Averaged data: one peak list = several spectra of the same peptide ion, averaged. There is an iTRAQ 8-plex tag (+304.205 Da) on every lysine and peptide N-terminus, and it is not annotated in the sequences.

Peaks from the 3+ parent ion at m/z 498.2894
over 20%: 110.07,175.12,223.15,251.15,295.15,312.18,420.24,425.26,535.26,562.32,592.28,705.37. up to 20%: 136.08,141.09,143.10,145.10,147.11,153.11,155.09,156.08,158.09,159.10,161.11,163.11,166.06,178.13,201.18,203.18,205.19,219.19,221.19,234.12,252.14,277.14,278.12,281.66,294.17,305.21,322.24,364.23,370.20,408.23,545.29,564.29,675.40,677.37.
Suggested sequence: DN(deam)GLLLHIHR, confident
Modifications: deamidation on N2; Share of listed intensity explained: 76%; Source protein: Ribulose bisphosphate carboxylase large chain (rbcL, O03042); Species: Arabidopsis thaliana
Peak identities: 175.12 [y1], 312.18 [y2], 425.26 [y3], 562.32 [y4], 281.66 [y4 2+], 675.40 [y5], 420.24 [b1], 535.26 [b2], 592.28 [b3], 705.37 [b4], 158.09 [y1-NH3], 294.17 [y2-H2O], 295.15 [y2-NH3], 408.23 [y3-NH3], 545.29 [y4-NH3], 564.29 [a3], 677.37 [a4], 223.15 [internal LH-CO], 251.15 [internal LH], 364.23 [internal LLH], 110.07 [imm(H)], 305.21 [intact tag]

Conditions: Sample origin: Arabidopsis thaliana. MS/MS fragmentation: HCD.